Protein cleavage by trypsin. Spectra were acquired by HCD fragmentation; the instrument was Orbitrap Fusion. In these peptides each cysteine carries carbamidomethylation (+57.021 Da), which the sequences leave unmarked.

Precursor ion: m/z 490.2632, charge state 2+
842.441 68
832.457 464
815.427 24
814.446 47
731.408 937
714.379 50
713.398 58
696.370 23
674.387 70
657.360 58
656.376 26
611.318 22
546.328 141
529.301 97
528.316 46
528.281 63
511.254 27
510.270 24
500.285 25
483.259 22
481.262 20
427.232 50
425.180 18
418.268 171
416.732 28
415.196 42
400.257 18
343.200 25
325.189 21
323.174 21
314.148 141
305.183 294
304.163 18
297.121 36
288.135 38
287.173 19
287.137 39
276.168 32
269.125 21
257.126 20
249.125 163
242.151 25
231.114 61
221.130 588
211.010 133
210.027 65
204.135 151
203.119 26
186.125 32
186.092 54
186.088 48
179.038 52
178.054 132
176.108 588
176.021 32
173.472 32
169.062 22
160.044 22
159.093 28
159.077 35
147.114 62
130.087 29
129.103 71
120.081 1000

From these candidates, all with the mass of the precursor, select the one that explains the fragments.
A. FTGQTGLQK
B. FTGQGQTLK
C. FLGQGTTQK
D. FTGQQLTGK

D, sequence FTGQQLTGK. b and y ion matches: 7 for A, 7 for B, 3 for C and 10 for D.

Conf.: near certain, 99%
Ion assignments:
* 120.081 = imm(F)
* 129.103 = y1-H2O
* 130.087 = y1-NH3
* 147.114 = y1
* 159.077 = int. TG
* 186.088 = int. GQ
* 186.125 = y2-H2O
* 204.135 = y2
* 221.130 = a2
* 231.114 = b2-H2O
* 242.151 = int. QL
* 249.125 = b2
* 257.126 = int. QQ
* 269.125 = int. TGQ-H2O
* 287.137 = int. TGQ
* 287.173 = y3-H2O
* 288.135 = b3-H2O
* 305.183 = y3
* 314.148 = int. GQQ
* 325.189 = int. QLT-H2O
* 343.200 = int. QLT
* 400.257 = y4-H2O
* 415.196 = int. TGQQ
* 416.732 = y8++
* 418.268 = y4
* 427.232 = int. GQQL
* 481.262 = prec-H2O++
* 528.316 = y5-H2O
* 529.301 = y5-NH3
* 546.328 = y5
* 656.376 = y6-H2O
* 657.360 = y6-NH3
* 674.387 = y6
* 713.398 = y7-H2O
* 714.379 = y7-NH3
* 731.408 = y7
* 814.446 = y8-H2O
* 815.427 = y8-NH3
* 832.457 = y8